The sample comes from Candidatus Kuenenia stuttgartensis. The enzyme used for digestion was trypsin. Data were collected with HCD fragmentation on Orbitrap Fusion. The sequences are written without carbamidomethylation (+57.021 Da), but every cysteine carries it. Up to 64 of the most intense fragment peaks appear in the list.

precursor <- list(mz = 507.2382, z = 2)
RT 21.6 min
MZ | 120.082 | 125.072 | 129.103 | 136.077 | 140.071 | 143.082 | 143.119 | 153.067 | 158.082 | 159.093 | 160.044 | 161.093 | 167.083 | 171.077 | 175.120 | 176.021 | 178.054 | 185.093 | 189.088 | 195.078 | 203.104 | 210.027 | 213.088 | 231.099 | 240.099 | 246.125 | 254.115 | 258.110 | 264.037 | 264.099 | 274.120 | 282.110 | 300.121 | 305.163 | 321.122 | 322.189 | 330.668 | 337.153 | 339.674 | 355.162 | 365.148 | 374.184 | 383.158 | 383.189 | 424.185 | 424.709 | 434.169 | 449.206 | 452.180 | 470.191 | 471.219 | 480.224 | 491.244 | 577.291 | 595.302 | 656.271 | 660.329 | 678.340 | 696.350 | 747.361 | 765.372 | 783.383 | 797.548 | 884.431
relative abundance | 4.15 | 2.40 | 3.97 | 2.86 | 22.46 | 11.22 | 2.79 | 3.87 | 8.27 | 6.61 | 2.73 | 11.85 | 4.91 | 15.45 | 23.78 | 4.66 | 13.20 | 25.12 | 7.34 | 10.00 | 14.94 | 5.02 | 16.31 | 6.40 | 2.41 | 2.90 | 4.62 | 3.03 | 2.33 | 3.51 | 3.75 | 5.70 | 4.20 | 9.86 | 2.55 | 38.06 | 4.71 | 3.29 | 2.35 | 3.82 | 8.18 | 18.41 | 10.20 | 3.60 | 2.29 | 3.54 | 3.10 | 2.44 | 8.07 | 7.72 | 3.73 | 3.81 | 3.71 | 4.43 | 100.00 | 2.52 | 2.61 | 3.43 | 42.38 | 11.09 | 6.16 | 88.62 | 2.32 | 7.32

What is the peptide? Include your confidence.
* ETSTSWFR | 99%

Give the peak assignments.
595.302	y(4)+
783.383	y(6)+
696.350	y(5)+
322.189	y(2)+
175.120	y(1)+
213.088	b(2)-H2O+
171.077	int(TS-H2O)
203.104	a(2)+
161.093	int(TS-CO)
305.163	y(2)-NH3+
189.088	int(TS)
884.431	y(7)+
159.093	imm. W
231.099	b(2)+
765.372	y(6)-H2O+
577.291	y(4)-H2O+
300.121	b(3)-H2O+
120.082	imm. F
274.120	int(SW)
491.244	y(3)-NH3+
383.189	y(6)-H2O++
678.340	y(5)-H2O+
246.125	int(SW-CO)
339.674	y(5)-H2O++

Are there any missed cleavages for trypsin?
None present.

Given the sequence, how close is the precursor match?
The calculated m/z is 507.2380, so the error is +0.4 ppm.

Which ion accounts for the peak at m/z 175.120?
For m/z 175.120, the assignment is y(1)+: the last residue (R), charge 1+.